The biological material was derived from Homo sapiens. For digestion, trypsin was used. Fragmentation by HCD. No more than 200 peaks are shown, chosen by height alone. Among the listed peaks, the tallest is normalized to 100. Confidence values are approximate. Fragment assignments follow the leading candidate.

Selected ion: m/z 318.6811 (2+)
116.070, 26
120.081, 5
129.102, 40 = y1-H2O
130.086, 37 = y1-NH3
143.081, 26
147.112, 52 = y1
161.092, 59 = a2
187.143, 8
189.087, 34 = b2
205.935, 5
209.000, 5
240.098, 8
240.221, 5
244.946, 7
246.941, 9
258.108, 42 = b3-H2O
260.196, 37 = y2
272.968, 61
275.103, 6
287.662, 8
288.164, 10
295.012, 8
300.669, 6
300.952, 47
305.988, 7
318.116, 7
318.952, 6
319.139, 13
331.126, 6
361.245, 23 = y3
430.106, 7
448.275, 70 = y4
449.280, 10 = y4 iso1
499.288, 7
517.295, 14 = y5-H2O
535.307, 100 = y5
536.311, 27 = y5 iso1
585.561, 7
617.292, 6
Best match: TSSTIK - tentative; else TSSTLK - tentative
The I/L forms fit the peaks equally well.